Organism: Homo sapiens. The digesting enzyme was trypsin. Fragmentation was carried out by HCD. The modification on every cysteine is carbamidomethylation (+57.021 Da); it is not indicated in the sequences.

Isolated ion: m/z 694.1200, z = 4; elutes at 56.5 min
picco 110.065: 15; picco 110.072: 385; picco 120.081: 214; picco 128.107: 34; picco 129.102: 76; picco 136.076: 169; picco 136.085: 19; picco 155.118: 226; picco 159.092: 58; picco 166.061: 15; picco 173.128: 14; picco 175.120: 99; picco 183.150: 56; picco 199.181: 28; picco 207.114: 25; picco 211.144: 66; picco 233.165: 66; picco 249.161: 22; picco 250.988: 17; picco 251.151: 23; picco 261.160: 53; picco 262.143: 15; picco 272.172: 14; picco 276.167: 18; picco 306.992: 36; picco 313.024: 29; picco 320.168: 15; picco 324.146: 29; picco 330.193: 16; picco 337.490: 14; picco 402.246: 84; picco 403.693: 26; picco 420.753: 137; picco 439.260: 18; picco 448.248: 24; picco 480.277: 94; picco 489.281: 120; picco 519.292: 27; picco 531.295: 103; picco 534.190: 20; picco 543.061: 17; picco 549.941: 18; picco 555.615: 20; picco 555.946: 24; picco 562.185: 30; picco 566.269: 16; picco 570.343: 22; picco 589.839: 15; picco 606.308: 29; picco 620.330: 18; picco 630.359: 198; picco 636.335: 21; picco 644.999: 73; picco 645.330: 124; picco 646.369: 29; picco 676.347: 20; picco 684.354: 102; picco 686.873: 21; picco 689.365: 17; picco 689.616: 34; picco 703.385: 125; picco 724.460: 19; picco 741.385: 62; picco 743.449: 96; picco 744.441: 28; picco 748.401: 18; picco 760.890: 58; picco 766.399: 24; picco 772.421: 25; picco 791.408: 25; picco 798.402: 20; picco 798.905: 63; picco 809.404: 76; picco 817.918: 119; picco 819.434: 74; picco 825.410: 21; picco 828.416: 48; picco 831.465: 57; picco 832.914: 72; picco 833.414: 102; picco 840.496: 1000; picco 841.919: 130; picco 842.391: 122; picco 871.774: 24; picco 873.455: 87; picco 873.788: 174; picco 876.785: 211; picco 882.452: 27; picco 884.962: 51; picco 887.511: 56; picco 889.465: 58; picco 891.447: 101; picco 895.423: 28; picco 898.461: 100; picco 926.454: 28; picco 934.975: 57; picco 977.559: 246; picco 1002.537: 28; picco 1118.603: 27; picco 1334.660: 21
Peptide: (+42.01)-LGRLFLYSFNDNNSIHPLVEVQR - 99%
Molecular formula: C126H193N35O36 | Calculated mass: 2772.4347 Da | Precursor error: +5.8 ppm | Cleavages seen: 15 of 22 | Measured neutral mass: 2772.451 Da | Stretches of unproven order: G2-Y7, S14-I15, V21-Q22
Ions assigned: y7 = 840.50, imm H = 110.07, y8 = 977.56, imm F = 120.08, y5 = 630.36, y22+++ isotope = 873.79, imm Y = 136.08, y7++ = 420.75, y12++ = 703.39, b16+++ = 645.33, y8++ = 489.28, y14++ = 817.92, y4 = 531.30, b14-H2O++ = 833.41, y15++ = 891.45, y1 = 175.12, y6 = 743.45, y8-H2O++ = 480.28, y22+++ = 873.46, y3 = 402.25, y14-NH3++ = 809.40, int PL = 211.14, int LF-CO = 233.17, b13++ = 798.91, y13++ = 760.89, y16++ = 934.98, b7-H2O = 887.51, int PL-CO = 183.15, int LF = 261.16, precursor-H2O++++ = 689.62, a1 = 128.11, y11++ = 646.37, y16-NH3++ = 926.45, y15-H2O++ = 882.45, b20+++ = 791.41, int IH = 251.15, b11-NH3++ = 676.35, b6-H2O = 724.46, b19+++ = 748.40, int PLVE = 439.26